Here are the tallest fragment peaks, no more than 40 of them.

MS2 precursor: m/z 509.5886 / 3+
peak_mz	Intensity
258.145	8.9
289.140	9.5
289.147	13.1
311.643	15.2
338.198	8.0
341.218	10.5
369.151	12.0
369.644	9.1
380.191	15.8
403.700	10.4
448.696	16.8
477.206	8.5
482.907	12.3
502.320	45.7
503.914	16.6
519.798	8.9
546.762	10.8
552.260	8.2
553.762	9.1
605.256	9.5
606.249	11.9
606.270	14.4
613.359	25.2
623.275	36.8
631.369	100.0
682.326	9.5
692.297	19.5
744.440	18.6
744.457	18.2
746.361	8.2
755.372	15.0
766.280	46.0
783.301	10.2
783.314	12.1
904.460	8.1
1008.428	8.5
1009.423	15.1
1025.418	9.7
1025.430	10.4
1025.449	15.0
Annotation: 258.145 = y2-H2O | 448.696 = b7²⁺ | 477.206 = b4-NH3 | 502.320 = y4 | 503.914 = prec-NH3³⁺ | 605.256 = b5-H2O | 606.249 = b5-NH3 | 613.359 = y5-H2O | 623.275 = b5 | 631.369 = y5 | 682.326 = b11-NH3²⁺ | 744.457 = y6 | 766.280 = b6-NH3 | 783.314 = b6 | 904.460 = y7 | 1008.428 = b8-NH3 | 1025.430 = b8
Possible identities:
1) QIHDEC[+57.0215]LELLEK	strong
Monoisotopic mass: 1525.7446 Da
Error: -0.4 ppm
Cleavages seen: 4 of 11
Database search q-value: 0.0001
Organism: Candidatus Lokiarchaeum
Order not fixed by the main ion series: Q1-E5, L9-K12

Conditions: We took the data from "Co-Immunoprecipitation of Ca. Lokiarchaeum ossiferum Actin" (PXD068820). The biological source of the sample is Candidatus Lokiarchaeum ossiferum. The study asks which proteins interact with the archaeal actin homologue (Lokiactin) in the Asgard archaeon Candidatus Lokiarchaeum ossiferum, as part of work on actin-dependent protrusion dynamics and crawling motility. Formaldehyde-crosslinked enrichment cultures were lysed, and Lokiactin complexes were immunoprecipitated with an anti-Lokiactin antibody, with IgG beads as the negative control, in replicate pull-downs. The sample: material: formaldehyde-crosslinked cell lysate; treatment: anti-Lokiactin antibody pull-down; extract: immunoprecipitation, on-bead digest. The proteins underwent trypsin digestion. Spectra were acquired on timsTOF HT.